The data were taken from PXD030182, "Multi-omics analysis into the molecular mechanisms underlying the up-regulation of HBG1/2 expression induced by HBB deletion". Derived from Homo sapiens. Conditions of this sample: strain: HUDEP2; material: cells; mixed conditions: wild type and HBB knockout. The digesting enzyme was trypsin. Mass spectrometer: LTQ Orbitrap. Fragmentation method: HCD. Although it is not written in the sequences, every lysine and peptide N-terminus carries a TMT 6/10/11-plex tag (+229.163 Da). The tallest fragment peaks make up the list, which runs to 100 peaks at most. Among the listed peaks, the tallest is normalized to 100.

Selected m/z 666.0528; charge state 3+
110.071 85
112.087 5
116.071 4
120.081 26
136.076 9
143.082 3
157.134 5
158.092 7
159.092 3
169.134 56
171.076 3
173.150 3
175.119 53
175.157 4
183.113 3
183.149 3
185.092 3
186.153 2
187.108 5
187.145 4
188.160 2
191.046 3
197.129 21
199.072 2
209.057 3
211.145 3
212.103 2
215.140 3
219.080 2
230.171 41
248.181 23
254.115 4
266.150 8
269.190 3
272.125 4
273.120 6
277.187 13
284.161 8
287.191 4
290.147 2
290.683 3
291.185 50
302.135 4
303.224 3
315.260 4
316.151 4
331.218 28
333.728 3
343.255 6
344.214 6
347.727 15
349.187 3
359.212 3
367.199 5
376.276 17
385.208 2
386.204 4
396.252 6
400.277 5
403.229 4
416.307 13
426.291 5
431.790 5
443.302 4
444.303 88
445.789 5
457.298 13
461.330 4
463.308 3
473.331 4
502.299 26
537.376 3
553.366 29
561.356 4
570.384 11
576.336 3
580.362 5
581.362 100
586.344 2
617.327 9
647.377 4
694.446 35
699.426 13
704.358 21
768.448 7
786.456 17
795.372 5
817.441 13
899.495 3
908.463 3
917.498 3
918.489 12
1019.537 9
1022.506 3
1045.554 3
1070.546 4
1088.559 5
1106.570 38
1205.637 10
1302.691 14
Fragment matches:
y1 +R	175.119
y2 +D	290.147
y3 +L	403.229
y4 +V	502.299
y5 +D	617.327
y6 +S	704.358
y7 +L	817.441
y8 +T	918.489
y9 +T	1019.537
y10 +S	1106.570
y11 +V	1205.637
y12 +P	1302.691
b1 +T	331.218
b2 +L	444.303
b3 +H	581.362
b3 2+	291.185
b4 +L	694.446
b4 2+	347.727
b5 2+ +P	396.252
b6 2+ +V	445.789
y1-NH3	158.092
y2-NH3	273.120
y3-NH3	386.204
y10-H2O	1088.559
b2-H2O	426.291
a1	303.224
a2	416.307
a3	553.366
int(PV-CO)	169.134
int(LP-CO)	183.149
int(VS)	187.108
int(TL-CO)	187.145
int(PV)	197.129
int(LP)	211.145
int(TL)	215.140
int(PVS-H2O)	266.150
int(PVS)	284.161
int(SDV)	302.135
int(LSD)	316.151
int(PVST)	385.208
immonium H	110.071
immonium R-NH3	112.087
tag ion	230.171
Possible peptides:
1. TLHLPVSTTLSDVLDR | 90%
Calculated monoisotopic mass: 1995.1203 Da
Precursor error: +8.1 ppm
From protein: Dual E2 ubiquitin-conjugating enzyme/E3 ubiquitin-protein ligase BIRC6 (BIRC6, Q9NR09)
Position in protein: 3857-3872
Species: Homo sapiens